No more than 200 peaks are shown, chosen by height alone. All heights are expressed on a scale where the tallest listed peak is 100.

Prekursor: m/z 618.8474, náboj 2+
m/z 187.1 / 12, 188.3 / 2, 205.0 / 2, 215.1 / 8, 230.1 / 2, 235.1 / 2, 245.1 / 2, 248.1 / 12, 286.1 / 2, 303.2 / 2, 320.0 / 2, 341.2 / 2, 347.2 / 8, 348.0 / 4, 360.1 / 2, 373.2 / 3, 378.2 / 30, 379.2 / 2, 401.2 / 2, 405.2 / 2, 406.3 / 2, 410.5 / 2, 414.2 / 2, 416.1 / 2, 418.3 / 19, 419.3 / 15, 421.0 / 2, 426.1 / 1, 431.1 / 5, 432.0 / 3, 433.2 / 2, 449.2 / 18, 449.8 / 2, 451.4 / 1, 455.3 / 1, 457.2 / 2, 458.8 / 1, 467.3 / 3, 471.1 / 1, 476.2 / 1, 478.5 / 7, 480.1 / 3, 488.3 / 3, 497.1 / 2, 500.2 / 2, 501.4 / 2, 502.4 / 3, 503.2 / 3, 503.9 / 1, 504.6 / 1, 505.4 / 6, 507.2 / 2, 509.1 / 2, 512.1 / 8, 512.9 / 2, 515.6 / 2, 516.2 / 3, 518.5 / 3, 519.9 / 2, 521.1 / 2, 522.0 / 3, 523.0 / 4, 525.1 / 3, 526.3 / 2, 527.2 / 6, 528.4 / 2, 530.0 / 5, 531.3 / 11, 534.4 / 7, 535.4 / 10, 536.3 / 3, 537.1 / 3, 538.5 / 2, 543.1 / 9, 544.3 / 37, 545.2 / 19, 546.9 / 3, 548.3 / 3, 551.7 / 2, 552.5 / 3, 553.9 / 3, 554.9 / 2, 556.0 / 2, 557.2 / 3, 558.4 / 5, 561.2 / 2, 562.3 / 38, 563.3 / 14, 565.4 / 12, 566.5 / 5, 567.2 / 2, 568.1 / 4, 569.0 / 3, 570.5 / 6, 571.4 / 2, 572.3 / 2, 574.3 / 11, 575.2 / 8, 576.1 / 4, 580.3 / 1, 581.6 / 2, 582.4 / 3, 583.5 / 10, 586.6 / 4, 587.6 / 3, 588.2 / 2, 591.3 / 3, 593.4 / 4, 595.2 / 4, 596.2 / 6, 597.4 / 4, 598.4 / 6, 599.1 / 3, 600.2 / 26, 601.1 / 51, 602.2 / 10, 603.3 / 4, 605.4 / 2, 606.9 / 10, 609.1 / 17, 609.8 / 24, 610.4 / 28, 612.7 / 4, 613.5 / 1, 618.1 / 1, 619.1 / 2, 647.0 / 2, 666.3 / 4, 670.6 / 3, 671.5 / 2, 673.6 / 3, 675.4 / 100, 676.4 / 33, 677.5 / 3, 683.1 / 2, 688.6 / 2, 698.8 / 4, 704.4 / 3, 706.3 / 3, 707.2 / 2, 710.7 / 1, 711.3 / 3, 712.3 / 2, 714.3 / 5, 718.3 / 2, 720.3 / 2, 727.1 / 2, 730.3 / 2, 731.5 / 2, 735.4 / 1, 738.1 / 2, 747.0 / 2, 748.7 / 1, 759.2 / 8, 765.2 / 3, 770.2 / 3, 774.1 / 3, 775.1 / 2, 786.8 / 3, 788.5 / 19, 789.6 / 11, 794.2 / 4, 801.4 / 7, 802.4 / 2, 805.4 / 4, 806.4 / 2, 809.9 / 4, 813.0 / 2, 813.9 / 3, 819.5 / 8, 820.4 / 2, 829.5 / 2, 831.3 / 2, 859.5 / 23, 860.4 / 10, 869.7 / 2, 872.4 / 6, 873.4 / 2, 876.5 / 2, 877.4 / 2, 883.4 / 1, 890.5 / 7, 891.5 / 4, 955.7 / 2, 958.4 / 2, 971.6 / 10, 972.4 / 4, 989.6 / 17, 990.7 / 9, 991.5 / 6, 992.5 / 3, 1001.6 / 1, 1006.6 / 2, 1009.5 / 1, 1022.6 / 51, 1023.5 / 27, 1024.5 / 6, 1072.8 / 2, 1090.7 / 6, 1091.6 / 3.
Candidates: {"TLM[+31.9898]ALGSLAVTK": "90%"}
Molecular formula: C53H97N13O18S
From protein: Transgelin (TAGLN, Q01995)
Position in protein: 129-140
Taxon: Homo sapiens
Fragment annotation: a2+ at 187.1, b2+ at 215.1, y2+ at 248.1, y3+ at 347.2, b3+ at 378.2, b3+ isotope at 379.2, y4+ at 418.3, b4+ at 449.2, y5+ at 531.3, b5-H2O+ at 544.3, b5+ at 562.3, b5+ isotope at 563.3, prec-H2O++ at 609.8, y7+ at 675.4, y7+ isotope at 676.4, b7+ at 706.3, b7+ isotope at 707.2, y8+ at 788.5, y8+ isotope at 789.6, b8-H2O+ at 801.4, b8-H2O+ isotope at 802.4, b8+ at 819.5, b8+ isotope at 820.4, y9+ at 859.5, y9+ isotope at 860.4, b9-H2O+ at 872.4, b9-H2O+ isotope at 873.4, b9+ at 890.5, b9+ isotope at 891.5, b10-H2O+ at 971.6, b10-H2O+ isotope at 972.4, b10+ at 989.6, b10+ isotope at 990.7, y10+ at 1022.6, y10+ isotope at 1023.5

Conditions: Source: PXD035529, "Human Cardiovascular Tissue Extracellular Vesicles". Experimental condition: organism: Homo sapiens; material: carotid artery tissue extracellular vesicles. Protein cleavage by trypsin. Which instrument and fragmentation? Orbitrap Fusion Lumos and CID. Low-resolution MS/MS; allow 0.5 m/z on fragment masses.